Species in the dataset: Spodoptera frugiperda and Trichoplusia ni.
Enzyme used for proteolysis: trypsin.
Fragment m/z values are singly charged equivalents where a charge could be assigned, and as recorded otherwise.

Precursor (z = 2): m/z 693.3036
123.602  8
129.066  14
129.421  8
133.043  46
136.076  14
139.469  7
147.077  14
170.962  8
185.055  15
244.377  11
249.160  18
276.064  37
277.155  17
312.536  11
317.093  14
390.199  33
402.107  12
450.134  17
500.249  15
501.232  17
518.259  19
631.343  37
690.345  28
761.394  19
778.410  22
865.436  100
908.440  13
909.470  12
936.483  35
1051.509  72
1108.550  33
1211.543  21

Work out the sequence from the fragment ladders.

The uncharged mass of the precursor at m/z 693.3036 (2+) is 1384.593 Da.

y-ion series, C-terminus onward, starting at 19.018 (water plus a proton):
y 390.199: +371.181 = unidentified residues
y 518.259: +128.060 = Q
y 631.343: +113.084 = L/I
y 778.410: +147.067 = F
y 865.436: +87.026 = S
y 936.483: +71.047 = A
y 1051.509: +115.026 = D
y 1211.543: +160.034 = C(+57.02)
From the last y ion to the intact peptide (MH+): 174.06 = tentatively S + S

Putting the steps together: <gap 174.06>C(+57.02)DASFLQ<gap 371.181>. This is not a full sequence. Each L may be isoleucine.

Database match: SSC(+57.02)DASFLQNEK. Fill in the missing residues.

174.06 Da is SS, whose residues add up to 174.064.
371.181 Da is NEK, whose residues add up to 371.180.
The whole peptide comes to 1384.593 Da, against 1384.593 measured.

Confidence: 0.99
Annotated peaks:
133.043 immonium C(cam)
147.077 a2
276.064 int C(+57.02)D
317.093 b3-H2O
390.199 y3
450.134 b4
500.249 y4-H2O
501.232 y4-NH3
518.259 y4
631.343 y5
778.410 y6
865.436 y7
936.483 y8
1051.509 y9
1211.543 y10